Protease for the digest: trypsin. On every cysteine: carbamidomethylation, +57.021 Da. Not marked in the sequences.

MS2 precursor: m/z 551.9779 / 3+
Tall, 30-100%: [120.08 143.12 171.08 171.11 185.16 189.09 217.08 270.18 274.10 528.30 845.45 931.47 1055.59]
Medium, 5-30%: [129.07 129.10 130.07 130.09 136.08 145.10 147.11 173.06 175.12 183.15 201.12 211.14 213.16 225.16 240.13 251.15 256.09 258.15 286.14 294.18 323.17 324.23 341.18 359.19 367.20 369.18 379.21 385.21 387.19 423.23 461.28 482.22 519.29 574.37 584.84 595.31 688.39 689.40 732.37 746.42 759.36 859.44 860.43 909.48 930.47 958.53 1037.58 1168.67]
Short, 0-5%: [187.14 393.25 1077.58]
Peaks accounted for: 147.11 [y1], 367.20 [y3], 482.22 [y4], 595.31 [y5], 732.37 [y6], 845.45 [y7], 423.23 [y7++], 958.53 [y8], 1055.59 [y9], 528.30 [y9++], 1168.67 [y10], 584.84 [y10++], 217.08 [b2], 274.10 [b3], 387.19 [b4], 129.10 [y1-H2O], 130.09 [y1-NH3], 256.09 [b3-H2O], 369.18 [b4-H2O], 189.09 [a2], 359.19 [a4], 143.12 [int GI-CO], 171.11 [int GI], 173.06 [int DG], 183.15 [int LP-CO], 185.16 [int IV-CO], 211.14 [int LP], 213.16 [int IV], 251.15 [int LH], 270.18 [int GIV], 286.14 [int DGI], 324.23 [int LPI], 385.21 [int DGIV], 461.28 [int PILH], 574.37 [int PILHL], 689.40 [int PILHLN(+0.98)], 136.08 [imm(Y)]
Leading candidate: TDGIVLPILHLN(+0.98)GYK [near certain, 99%]
Mods: deamidation on N12
Monoisotopic mass: 1652.9138 Da
Error: -1.1 ppm
Cleavages seen: 12 of 14
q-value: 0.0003
Measured neutral mass: 1652.912 Da
Residues the ladder does not order: T1-D2, G13-Y14